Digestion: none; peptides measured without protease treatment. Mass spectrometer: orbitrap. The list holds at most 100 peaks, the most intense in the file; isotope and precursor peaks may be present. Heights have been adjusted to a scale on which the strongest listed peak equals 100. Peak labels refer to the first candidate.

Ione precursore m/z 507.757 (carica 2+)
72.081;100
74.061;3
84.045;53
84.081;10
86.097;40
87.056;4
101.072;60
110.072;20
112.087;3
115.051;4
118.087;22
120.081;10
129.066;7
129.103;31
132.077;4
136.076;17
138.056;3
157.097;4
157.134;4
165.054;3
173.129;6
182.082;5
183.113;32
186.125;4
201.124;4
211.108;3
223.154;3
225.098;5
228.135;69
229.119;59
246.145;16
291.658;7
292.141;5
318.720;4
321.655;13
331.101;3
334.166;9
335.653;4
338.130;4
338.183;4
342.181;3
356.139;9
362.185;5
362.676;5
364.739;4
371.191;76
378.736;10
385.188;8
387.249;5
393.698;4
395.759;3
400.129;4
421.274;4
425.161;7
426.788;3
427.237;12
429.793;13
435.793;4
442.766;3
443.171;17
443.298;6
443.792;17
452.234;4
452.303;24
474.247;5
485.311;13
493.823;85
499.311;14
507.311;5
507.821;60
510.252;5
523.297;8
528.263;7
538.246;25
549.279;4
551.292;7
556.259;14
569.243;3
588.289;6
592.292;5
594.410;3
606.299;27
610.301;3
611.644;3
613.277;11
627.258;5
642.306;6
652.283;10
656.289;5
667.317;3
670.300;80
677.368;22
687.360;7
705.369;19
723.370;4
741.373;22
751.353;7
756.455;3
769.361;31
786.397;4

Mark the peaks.
y1 +V 118.087 | y2 +Q 246.145 | b3 +AM[+15.9949]H 356.139 | b4 +S 443.171 | b5 +I 556.259 | b6 +G 613.277 | b7 +G 670.300 | b7++ 335.653 | b8 +V 769.361 | b8++ 385.188 | y2-H2O 228.135 | y2-NH3 229.119 | b3-CH4SO 292.141 | b3-H2O 338.130 | b4-H2O 425.161 | b5-H2O 538.246 | b6-CH4SO 549.279 | b7-CH4SO 606.299 | b7-H2O 652.283 | b8-CH4SO 705.369 | b8-H2O 751.353 | a5 528.263 | a7 642.306 | a8 741.373 | internal HSI 338.183 | imm(V) 72.081 | imm(Q-NH3) 84.045 | imm(L/I) 86.097 | imm(Q) 101.072 | imm(H) 110.072

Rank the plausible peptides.
AM[+15.9949]HSIGGVQV
Conf.: 99%
Competing matches: nothing close